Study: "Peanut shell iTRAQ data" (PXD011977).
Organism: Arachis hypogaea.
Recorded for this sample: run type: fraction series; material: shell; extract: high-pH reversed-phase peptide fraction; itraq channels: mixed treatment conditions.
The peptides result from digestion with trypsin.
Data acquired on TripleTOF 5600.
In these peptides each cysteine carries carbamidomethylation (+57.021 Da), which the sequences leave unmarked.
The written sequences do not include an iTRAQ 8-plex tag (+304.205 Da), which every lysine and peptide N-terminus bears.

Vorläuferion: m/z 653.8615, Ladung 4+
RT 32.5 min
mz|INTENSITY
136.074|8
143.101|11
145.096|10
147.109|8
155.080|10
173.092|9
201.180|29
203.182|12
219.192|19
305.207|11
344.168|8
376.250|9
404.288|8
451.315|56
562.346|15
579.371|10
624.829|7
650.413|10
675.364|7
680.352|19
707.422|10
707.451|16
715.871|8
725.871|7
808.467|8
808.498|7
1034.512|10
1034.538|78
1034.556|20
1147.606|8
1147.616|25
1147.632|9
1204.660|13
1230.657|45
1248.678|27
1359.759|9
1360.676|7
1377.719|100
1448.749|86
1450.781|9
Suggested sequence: VRTEEDLTEAIATATGAQK, very high
Modified residues: only the fixed ones
Calculated monoisotopic mass: 2611.4278 Da
Intensity explained: 68%
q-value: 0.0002
Observed mass: 2611.417 Da
Residues whose order the peaks leave open: R2-D6, I11-A14
Fragment annotation: 145.096 = internal-AT-CO; 155.080 = internal-AT-H2O; 173.092 = internal-AT; 404.288 = b1; 451.315 = y1; 562.346 = y2-NH3; 579.371 = y2; 624.829 = b8(2+); 650.413 = y3; 680.352 = b9-H2O(2+); 707.422 = y4; 715.871 = b10-H2O(2+); 808.498 = y5; 1034.538 = b6; 1147.632 = b7; 1230.657 = b8-H2O; 1248.678 = b8; 1360.676 = b9-NH3; 1377.719 = b9; 1448.749 = b10